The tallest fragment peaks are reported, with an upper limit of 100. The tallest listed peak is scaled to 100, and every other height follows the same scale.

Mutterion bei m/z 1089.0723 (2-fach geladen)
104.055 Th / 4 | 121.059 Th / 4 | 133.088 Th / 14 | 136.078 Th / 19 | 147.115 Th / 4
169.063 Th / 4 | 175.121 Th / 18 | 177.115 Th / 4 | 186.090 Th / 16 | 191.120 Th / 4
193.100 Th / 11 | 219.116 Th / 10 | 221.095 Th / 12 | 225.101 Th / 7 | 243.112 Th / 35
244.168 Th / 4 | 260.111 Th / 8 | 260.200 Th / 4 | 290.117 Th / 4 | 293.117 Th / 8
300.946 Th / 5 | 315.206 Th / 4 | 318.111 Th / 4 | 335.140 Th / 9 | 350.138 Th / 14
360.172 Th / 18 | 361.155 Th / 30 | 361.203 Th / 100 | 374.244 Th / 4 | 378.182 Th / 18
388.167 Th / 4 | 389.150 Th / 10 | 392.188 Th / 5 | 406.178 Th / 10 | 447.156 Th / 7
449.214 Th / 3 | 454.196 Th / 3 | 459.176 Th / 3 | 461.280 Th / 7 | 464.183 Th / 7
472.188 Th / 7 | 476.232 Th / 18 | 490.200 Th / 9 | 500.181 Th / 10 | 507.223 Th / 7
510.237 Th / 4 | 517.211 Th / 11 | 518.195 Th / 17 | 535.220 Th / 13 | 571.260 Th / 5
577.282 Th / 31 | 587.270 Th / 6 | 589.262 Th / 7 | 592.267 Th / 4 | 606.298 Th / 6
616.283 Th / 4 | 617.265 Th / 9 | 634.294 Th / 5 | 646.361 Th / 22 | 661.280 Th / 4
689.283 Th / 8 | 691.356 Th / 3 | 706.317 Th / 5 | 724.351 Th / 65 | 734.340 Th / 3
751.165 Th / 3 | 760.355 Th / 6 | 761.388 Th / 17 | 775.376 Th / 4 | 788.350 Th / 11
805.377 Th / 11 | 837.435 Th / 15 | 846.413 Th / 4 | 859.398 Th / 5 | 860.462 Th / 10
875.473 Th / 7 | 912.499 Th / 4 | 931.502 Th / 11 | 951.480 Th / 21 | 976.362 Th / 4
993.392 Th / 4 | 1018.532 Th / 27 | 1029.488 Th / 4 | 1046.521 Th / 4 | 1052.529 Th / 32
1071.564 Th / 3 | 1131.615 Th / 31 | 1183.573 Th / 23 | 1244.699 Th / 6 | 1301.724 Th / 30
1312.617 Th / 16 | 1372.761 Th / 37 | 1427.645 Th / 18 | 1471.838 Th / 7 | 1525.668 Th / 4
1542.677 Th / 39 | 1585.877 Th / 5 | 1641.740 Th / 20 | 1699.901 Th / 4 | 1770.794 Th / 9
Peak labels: 1372.761 [y15] | 1131.615 [y12] | 1301.724 [y14] | 1018.532 [y11] | 646.361 [y7] | 761.388 [y8] | 788.350 [b7-17] | 805.377 [b7] | 931.502 [y10] | 860.462 [y9] | 219.116 [b2] | 689.283 [b6-17] | 1471.838 [y16] | 461.280 [y4] | 1244.699 [y13] | 859.398 [b8-17] | 1585.877 [y17] | 374.244 [y3] | 104.055 [immonium M] | 592.267 [b5] | 1046.521 [b10] | 147.115 [y1] | 191.120 [a2] | 1029.488 [b10-17] | 260.200 [y2]
Sequences that fit: {"AFMQNNVAGILSAVDGGASNLK": 0.99}
Share of listed intensity explained: 24% | Backbone bonds with an ion: 16 of 21 | From protein: LacI family transcriptional regulator (CKN69_09885, A0A5F0MZ49) | Taxon: Carnobacterium divergens | Measured neutral mass: 2176.130 Da | Order not shown by the fragments: A1-F2, M3-N5, G16-A18
Another precursor seems to contribute: ANGYEVDDEMTNIFTDWR (2+), giving 175.121 [y1] | 186.090 [b2] | 243.112 [b3] | 361.203 [y2] | 406.178 [b4] | 476.232 [y3] | 535.220 [b5] | 577.282 [y4] | 634.294 [b6] | 724.351 [y5] | 837.435 [y6] | 951.480 [y7] | 993.392 [b9] | 1052.529 [y8] | 1183.573 [y9] | 1312.617 [y10] | 1427.645 [y11] | 1542.677 [y12] | 1641.740 [y13] | 1770.794 [y14]

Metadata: Recorded for this sample: material: bacterial cells; medium: meat simulation medium; time: exponential growth phase. Peptides were generated by digestion with trypsin. Fragment spectra were generated by HCD and measured on Q Exactive HF-X.